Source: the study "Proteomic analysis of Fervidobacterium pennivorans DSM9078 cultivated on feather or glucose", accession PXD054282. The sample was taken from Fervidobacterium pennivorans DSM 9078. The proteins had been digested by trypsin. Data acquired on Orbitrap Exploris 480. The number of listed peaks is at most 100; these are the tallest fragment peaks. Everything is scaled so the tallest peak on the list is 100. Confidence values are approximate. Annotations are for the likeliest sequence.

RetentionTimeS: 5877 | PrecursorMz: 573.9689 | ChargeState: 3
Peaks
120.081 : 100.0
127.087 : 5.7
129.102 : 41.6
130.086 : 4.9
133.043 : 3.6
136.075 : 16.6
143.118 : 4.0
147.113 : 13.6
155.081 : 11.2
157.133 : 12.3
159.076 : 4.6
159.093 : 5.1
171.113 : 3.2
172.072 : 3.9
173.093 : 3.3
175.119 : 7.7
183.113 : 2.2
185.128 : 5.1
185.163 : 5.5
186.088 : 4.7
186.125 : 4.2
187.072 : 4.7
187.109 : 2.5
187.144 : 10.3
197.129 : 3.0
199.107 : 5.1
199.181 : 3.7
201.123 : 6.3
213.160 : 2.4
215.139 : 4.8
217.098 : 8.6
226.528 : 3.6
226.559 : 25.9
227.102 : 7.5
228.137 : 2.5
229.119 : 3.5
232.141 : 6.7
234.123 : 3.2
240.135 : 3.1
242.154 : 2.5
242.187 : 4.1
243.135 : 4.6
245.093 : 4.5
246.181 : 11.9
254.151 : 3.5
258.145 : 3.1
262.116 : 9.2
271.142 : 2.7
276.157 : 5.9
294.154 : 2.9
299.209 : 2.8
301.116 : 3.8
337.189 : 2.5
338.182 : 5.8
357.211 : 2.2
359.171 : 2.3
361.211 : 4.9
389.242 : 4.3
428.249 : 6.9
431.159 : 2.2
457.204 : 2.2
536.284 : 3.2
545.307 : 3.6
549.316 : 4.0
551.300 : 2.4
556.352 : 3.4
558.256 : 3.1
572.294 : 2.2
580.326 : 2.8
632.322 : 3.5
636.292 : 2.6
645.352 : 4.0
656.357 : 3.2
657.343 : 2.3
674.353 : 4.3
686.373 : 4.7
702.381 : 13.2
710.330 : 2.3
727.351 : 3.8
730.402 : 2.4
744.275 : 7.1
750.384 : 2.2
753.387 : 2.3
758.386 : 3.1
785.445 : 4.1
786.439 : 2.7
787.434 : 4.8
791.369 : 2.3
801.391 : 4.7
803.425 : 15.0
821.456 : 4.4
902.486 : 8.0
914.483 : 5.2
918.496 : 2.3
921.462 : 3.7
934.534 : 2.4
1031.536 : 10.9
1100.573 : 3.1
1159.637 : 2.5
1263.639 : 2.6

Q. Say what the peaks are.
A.
147.113 y(1)+ +K
246.181 y(2)+ +V
361.211 y(3)+ +D
645.352 y(6)+ +GNI
702.381 y(7)+ +G
803.425 y(8)+ +T
902.486 y(9)+ +V
1031.536 y(10)+ +E
1159.637 y(11)+ +K
580.326 y(11)++
262.116 b(2)+ +FN
129.102 y(1)-H2O+
130.086 y(1)-NH3+
245.093 b(2)-NH3+
431.159 b(4)-NH3+
801.391 b(7)-NH3+
234.123 a(2)+
240.135 VTG-H2O internal
258.145 VTG internal
301.116 NAD internal
357.211 DIK internal
428.249 ADIK internal
120.081 imm(F)

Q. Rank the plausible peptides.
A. {"FNADIKEVTGGNIDVK": 0.99}
Probable co-eluting peptide: NLTHLIELLEAEGIR, charge 3, m/z 574.32; its peaks: y(1)+ 175.119, y(5)+ 545.307, y(7)+ 787.434, b(7)+ 821.456, b(8)+ 934.534